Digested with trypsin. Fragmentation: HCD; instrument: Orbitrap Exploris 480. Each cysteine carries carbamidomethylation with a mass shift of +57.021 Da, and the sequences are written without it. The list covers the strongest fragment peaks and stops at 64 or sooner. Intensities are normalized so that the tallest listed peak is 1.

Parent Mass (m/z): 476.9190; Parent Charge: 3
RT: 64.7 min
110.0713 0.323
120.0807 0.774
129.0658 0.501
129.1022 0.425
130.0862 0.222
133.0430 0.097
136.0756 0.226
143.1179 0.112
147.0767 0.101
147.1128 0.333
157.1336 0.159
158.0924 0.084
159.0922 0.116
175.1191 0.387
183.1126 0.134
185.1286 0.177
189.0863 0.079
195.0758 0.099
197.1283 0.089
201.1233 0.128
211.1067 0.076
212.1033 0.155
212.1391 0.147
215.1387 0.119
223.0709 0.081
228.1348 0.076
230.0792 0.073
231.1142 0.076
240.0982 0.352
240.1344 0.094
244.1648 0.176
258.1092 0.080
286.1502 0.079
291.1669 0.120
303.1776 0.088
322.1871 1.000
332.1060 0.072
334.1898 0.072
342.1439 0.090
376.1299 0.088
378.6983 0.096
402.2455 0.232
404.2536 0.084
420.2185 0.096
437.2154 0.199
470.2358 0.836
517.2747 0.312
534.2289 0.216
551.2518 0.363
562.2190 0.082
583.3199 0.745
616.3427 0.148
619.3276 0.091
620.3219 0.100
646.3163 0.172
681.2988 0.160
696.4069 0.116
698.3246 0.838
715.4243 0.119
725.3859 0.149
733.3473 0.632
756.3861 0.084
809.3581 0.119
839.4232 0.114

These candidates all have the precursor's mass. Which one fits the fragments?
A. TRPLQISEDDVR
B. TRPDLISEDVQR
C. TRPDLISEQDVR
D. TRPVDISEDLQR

B - TRPDLISEDVQR.

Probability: 0.99
Marked peaks:
158.0924  y1-NH3
175.1191  y1
286.1502  y2-NH3
303.1776  y2
332.1060  internal-SED
402.2455  y3
470.2358  b4
517.2747  y4
583.3199  b5
646.3163  y5
696.4069  b6
733.3473  y6